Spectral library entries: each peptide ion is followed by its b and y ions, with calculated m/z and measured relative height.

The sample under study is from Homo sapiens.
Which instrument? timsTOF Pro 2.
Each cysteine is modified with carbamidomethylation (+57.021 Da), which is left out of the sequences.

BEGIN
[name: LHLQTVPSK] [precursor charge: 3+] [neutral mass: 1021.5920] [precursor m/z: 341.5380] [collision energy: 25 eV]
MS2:
- 251.1503[43] "b2"
- 331.1976[100] "y3"
- 364.2343[60] "b3"
- 492.2929[42] "b4"
- 593.3406[46] "b5"
END

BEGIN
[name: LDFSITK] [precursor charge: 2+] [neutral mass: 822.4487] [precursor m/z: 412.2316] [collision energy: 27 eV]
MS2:
- 229.1183[27] "b2"
- 248.1605[62] "y2"
- 361.2445[14] "y3"
- 448.2766[40] "y4"
- 595.3450[62] "y5"
- 710.3719[100] "y6"
END

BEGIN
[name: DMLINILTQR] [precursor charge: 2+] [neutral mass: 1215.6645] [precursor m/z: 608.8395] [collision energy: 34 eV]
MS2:
- 247.0747[9] "b2"
- 303.1775[4] "y2"
- 360.1588[5] "b3"
- 404.2252[19] "y3"
- 473.2428[12] "b4"
- 517.3093[62] "y4"
- 587.2858[5] "b5"
- 630.3933[31] "y5"
- 700.3698[4] "b6"
- 744.4363[100] "y6"
- 813.4539[5] "b7"
- 857.5203[57] "y7"
- 970.6044[19] "y8"
END

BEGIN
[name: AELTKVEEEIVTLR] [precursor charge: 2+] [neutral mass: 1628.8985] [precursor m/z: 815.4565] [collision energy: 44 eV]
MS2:
- 288.2030[65] "y2"
- 389.2507[84] "y3"
- 415.2187[75] "b4"
- 488.3191[59] "y4"
- 543.3137[70] "b5"
- 601.4032[53] "y5"
- 642.3821[86] "b6"
- 730.4457[100] "y6"
- 771.4247[55] "b7"
- 859.4883[45] "y7"
- 988.5309[79] "y8"
- 1087.5994[61] "y9"
- 1142.5940[50] "b10"
- 1215.6943[9] "y10"
- 1316.7421[14] "y11"
END

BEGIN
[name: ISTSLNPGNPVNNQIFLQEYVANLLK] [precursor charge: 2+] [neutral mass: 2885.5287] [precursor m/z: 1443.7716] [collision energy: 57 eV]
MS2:
- 487.3239[74] "y4"
- 502.2871[85] "b5"
- 558.3610[58] "y5"
- 616.3301[100] "b6"
- 713.3828[81] "b7"
- 770.4043[64] "b8"
- 820.4927[41] "y7"
- 884.4472[68] "b9"
- 949.5353[42] "y8"
- 1077.5939[41] "y9"
- 1190.6780[34] "y10"
END

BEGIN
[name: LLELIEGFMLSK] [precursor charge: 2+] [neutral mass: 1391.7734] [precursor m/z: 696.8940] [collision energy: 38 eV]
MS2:
- 469.3021[58] "b4"
- 582.3861[22] "b5"
- 682.3593[51] "y6"
- 811.4019[8] "y7"
- 924.4859[34] "y8"
- 1037.5699[16] "y9"
- 1166.6125[63] "y10"
- 1279.6967[100] "y11"
END